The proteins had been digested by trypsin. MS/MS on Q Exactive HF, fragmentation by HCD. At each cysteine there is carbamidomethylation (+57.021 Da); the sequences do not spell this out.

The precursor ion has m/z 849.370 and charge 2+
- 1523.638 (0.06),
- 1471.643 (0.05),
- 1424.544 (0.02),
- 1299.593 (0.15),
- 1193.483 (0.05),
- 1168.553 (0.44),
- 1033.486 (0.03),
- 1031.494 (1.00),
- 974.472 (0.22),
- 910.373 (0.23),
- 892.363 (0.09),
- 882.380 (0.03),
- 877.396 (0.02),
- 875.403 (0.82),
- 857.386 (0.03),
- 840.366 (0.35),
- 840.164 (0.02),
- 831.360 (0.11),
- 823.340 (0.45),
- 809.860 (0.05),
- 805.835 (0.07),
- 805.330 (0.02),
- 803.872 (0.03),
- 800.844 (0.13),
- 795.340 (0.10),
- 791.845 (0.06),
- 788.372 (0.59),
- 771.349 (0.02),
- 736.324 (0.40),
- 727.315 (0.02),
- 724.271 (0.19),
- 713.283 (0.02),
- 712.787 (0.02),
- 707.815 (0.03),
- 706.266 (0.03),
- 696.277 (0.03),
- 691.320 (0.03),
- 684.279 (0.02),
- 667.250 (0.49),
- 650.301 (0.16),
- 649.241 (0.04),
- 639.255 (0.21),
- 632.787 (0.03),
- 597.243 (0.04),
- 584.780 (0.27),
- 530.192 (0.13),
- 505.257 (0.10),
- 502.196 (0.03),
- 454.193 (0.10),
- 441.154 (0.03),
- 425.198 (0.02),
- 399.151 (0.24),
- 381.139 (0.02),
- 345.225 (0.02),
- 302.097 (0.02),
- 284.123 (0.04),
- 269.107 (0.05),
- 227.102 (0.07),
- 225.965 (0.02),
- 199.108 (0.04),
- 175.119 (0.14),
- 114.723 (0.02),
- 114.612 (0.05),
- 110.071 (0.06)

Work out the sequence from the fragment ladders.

From precursor m/z 849.370 and charge 2+, the neutral mass comes to 1696.725 Da.

The y series is read from the C-terminus and starts from water plus a proton (19.018):
y1 175.119: +156.101 = R
y3 345.225: +170.106 = tentatively A + V, or G + L/I, order unknown
y4 505.257: +160.032 = C(+57.02)
y? 691.320: +186.063 = tentatively W, or A + D, or E + G, order unknown
y? 788.372: +97.052 = P
y? 875.403: +87.031 = S
y? 974.472: +99.069 = V
y? 1031.494: +57.022 = G
y? 1168.553: +137.059 = H
y? 1299.593: +131.040 = M
y? 1471.643: +172.050 = tentatively D + G, order unknown
Step from the final y ion to the whole peptide (MH+): 226.09 = tentatively E + P, order unknown

Reading the b ions from the N-terminus, with a proton (1.007) as the start:
b2 227.102: +226.095 = tentatively E + P, order unknown
b3 284.123: +57.021 = G
b4 399.151: +115.028 = D
b5 530.192: +131.041 = M
b6 667.250: +137.058 = H
b7 724.271: +57.021 = G
b8 823.340: +99.069 = V
b9 910.373: +87.033 = S
b? 1193.483: +283.110 = a stretch that the mass alone does not identify
b? 1523.638: +330.155 = a stretch that the mass alone does not identify
Last b ion to MH+ minus water: 156.08 = R

So far the sequence reads [gap 226.095]GDMHGVSP[gap 186.063]C[gap 170.106]R, with masses in place of the unread parts.

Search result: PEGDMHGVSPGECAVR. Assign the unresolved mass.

PE accounts for the 226.095 gap (calc. 226.095).
GE accounts for the 186.063 gap (calc. 186.064).
AV accounts for the 170.106 gap (calc. 170.106).
Whole peptide: calculated 1696.730 Da, measured 1696.725.

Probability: 99%
Fragment assignments: 110.071 immonium H, 175.119 y1, 199.108 a2, 227.102 b2, 269.107 internal MH, 284.123 b3, 302.097 internal EGD, 345.225 y3, 381.139 b4-H2O, 399.151 b4, 425.198 internal MHGV, 441.154 internal GDMH, 502.196 a5, 505.257 y4, 530.192 b5, 584.780 y11²⁺, 597.243 b12²⁺, 639.255 a6, 649.241 b6-H2O, 650.301 y12²⁺, 667.250 b6, 691.320 y6, 696.277 a7, 706.266 b7-H2O, 707.815 y13²⁺, 712.787 b14²⁺, 713.283 b14²⁺ iso1, 724.271 b7, 727.315 y14-H2O²⁺, 736.324 y14²⁺, 771.349 y7-NH3, 788.372 y7, 791.845 y15-H2O²⁺, 795.340 a8, 800.844 y15²⁺, 805.330 b8-H2O, 823.340 b8, 840.366 prec-H2O²⁺, 857.386 y8-H2O, 875.403 y8, 882.380 a9, 892.363 b9-H2O, 910.373 b9, 974.472 y9, 1031.494 y10, 1168.553 y11, 1193.483 b12, 1299.593 y12, 1471.643 y14, 1523.638 b15